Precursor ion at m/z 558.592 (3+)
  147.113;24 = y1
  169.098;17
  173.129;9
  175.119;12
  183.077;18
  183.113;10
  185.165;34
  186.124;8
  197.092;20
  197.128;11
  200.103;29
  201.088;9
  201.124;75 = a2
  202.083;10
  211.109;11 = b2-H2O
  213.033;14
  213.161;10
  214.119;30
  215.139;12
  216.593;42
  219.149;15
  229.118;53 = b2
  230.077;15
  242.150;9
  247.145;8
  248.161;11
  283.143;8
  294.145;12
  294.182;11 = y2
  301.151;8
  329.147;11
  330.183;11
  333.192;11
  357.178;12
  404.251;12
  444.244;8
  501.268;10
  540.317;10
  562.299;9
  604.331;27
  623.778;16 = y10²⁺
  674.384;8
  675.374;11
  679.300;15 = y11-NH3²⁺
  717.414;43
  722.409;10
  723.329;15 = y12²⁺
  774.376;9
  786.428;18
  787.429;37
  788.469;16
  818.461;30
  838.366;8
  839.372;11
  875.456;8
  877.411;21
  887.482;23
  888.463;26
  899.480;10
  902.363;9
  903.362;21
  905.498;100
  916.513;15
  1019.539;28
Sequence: DLAQYDAAHHEEFK (very likely)
Elemental formula: C74H104N20O25; Explained intensity: 19%; Bonds covered: 4 of 13; Species: Bos taurus; Observed mass: 1672.754 Da

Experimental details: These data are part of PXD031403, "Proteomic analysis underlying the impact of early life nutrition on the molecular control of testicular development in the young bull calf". The sample material stems from Bos taurus. Experimental condition: material: testes parenchyma. Protease: trypsin. Run on Q Exactive, fragmented with HCD.